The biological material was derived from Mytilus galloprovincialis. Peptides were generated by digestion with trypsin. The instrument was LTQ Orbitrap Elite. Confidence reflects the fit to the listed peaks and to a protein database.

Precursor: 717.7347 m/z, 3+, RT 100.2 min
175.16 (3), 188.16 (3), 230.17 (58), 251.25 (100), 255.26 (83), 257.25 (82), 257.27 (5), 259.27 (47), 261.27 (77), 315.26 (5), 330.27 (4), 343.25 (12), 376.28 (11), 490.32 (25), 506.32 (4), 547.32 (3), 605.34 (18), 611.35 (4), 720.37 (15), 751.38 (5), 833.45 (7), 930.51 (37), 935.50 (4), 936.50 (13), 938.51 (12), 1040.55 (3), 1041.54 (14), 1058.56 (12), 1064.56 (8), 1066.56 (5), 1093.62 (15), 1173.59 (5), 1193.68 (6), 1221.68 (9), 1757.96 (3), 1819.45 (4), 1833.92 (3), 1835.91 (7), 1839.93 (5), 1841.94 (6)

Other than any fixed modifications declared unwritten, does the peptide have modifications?
Yes. On the peptide: a TMT 6/10/11-plex tag on the N-terminus, a TMT 6/10/11-plex tag on K3 and a TMT 6/10/11-plex tag on K12.

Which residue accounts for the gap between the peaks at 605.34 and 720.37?
The gap equals 115.03 and corresponds to aspartate (D), which has a residue mass of 115.03.

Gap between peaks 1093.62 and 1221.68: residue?
It works out to 128.06, which fits glutamine (Q) (residue mass 128.06).

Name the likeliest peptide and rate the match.
[+229.1629]-LYK[+229.1629]DDQPLDDNK[+229.1629]
Conf.: secure, 99%

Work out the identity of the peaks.
intact tag 230.17
a1 315.26
b1 343.25
y1 376.28
y2 490.32
b2 506.32
b5++ 547.32
y3 605.34
b6++ 611.35
y4 720.37
int YK[+229.1629]DD 751.38
y5 833.45
y6 930.51
y7-H2O 1040.55
y7-NH3 1041.54
y7 1058.56
b5 1093.62
y8 1173.59
b6 1221.68

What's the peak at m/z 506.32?
The ion observed at m/z 506.32 is b2. It represents the first 2 residues (LY), charge 1+.

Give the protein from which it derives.
Elongin-B (MGAL_10B029034, A0A8B6FP56), residues 72 to 83.

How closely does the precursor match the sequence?
Calculation gives m/z 717.7349, hence an error of -0.2 ppm.

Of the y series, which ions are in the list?
y1, y2, y3, y4, y5, y6, y7 and y8.